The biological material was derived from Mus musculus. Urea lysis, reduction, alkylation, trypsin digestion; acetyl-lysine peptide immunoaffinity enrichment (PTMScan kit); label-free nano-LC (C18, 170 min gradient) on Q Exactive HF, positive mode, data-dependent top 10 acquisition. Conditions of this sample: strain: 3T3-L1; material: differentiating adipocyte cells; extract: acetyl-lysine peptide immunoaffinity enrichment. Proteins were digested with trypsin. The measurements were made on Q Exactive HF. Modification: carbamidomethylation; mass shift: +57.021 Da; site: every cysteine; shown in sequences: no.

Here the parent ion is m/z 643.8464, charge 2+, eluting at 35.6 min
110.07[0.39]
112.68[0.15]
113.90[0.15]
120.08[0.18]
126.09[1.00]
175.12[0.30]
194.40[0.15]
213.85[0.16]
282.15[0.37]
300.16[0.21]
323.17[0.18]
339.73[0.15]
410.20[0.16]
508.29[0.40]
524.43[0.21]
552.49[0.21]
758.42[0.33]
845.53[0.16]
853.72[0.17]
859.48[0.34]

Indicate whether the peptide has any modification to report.
Yes, it is modified: acetylation on K2.

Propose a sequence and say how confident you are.
EK(ac)QTIHSVFR, 98%

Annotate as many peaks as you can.
ion	m/z
imm. K(ac)-NH3	126.09
y_4	508.29
imm. H	110.07
b_2-H2O	282.15
y_7	859.48
y_6	758.42
y_1	175.12
b_2	300.16
imm. F	120.08
y_5++	323.17
b_3-H2O	410.20

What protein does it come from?
ATP-binding cassette sub-family D member 3 (Abcd3, P55096), residues 288 to 297.

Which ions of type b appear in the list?
b2.

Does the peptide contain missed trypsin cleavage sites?
No missed sites.

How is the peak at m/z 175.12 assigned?
m/z 175.12 is y_1: the last residue (R), charge 1+.